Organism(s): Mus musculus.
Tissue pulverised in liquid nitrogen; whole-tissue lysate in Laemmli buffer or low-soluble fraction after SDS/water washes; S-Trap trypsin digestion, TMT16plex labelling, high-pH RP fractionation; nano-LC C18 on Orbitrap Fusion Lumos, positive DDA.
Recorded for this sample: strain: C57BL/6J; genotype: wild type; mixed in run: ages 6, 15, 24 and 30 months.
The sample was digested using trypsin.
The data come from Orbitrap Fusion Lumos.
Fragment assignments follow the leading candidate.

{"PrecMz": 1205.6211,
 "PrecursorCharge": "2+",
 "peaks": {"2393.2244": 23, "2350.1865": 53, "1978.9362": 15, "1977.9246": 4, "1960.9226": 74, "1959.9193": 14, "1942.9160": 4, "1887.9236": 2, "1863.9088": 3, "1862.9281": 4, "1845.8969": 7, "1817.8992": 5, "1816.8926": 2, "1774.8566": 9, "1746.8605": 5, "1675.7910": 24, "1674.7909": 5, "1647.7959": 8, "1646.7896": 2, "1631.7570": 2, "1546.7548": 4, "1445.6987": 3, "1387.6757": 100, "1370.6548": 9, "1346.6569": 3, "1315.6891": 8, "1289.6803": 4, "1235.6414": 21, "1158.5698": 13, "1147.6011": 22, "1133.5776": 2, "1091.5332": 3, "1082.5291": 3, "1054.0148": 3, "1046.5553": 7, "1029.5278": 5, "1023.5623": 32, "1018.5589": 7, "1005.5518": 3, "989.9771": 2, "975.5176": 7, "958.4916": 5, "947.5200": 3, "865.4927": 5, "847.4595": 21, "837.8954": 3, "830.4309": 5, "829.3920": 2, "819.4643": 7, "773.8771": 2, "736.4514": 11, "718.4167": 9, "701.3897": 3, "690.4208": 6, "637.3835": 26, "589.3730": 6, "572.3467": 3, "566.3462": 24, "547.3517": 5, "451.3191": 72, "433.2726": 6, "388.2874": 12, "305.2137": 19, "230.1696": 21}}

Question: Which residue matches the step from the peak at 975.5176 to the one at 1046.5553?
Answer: The spacing of 71.0377 matches alanine (A), whose residue mass is 71.0371.

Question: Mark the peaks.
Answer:
mz,ion
305.2137,whole tag
433.2726,b1
451.3191,y1
566.3462,y2
572.3467,b2-NH3
589.3730,b2
637.3835,y3
690.4208,a3
701.3897,b3-NH3
718.4167,b3
736.4514,y4
773.8771,y12-NH3 2+
819.4643,a4
829.3920,b12-NH3 2+
830.4309,b4-NH3
837.8954,b12 2+
847.4595,b4
865.4927,y5
947.5200,a5
958.4916,b5-NH3
975.5176,b5
1005.5518,y7-H2O
1018.5589,a6
1023.5623,y7
1029.5278,b6-NH3
1046.5553,b6
1158.5698,b7-NH3
1235.6414,y9
1370.6548,b9-NH3
1387.6757,b9
1546.7548,y12-NH3
1646.7896,a12
1674.7909,b12
1675.7910,y13-NH3
1959.9193,b15
1960.9226,y15-NH3

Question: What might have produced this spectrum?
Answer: [TMTpro]-QREEQAEPDGTEVADK[TMTpro]
Confidence in the match: 99%
Also possible: none

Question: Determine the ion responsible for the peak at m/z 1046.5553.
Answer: The identity of the m/z 1046.5553 peak is b6: the first 6 residues (QREEQA), charge 1+.